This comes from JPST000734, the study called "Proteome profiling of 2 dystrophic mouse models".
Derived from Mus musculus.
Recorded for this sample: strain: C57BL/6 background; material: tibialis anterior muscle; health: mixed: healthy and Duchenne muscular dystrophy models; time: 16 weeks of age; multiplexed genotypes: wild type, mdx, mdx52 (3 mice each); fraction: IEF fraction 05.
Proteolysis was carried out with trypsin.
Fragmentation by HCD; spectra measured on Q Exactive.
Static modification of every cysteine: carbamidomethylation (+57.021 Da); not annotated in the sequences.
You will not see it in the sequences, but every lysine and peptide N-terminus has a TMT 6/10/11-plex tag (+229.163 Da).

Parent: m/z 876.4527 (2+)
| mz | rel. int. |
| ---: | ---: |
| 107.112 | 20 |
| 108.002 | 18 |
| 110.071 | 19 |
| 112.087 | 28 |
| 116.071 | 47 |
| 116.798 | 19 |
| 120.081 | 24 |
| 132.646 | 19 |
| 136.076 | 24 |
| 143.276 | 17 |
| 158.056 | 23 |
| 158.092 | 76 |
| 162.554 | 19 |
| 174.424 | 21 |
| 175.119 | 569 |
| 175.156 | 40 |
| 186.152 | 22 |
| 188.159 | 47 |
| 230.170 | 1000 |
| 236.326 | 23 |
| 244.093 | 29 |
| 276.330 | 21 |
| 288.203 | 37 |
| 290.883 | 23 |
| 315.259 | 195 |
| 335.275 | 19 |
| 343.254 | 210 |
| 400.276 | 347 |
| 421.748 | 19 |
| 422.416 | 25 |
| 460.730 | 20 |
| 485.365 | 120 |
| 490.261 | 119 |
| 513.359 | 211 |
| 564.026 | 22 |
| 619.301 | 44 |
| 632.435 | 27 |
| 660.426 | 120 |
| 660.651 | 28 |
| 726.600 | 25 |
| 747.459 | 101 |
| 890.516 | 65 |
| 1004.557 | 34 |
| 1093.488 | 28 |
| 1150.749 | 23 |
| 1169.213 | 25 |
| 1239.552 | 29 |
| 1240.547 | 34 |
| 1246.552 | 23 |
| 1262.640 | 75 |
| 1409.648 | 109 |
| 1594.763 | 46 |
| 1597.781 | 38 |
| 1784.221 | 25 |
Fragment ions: y1 +R 175.119 | y4 +VTD 490.261 | y5 +E 619.301 | y10 1239.552 | y12 +GI 1409.648 | b1 +I 343.254 | b2 +G 400.276 | b3 +I 513.359 | b4 +F 660.426 | b5 +S 747.459 | b6 +E[Methyl] 890.516 | b7 +N 1004.557 | b9 +EE 1262.640 | y1-NH3 158.092 | a1 315.259 | a3 485.365 | a4 632.435 | int. NE 244.093 | imm(R-NH3) 112.087 | imm(F) 120.081 | cleaved tag 230.170 | y10 13C 1240.547
Top candidate: IGIFSE[Methyl]NEEVTDR
ID confidence: fairly high
Elemental formula: C73[13C]4H123N18[15N]O27 | Calculated monoisotopic mass: 1750.8940 Da | Bond coverage: 10 of 12 | Protein match: Sarcoplasmic/endoplasmic reticulum calcium ATPase 1 (Atp2a1, Q8R429) | Position in protein: 639-651 | Neutral mass: 1750.891 Da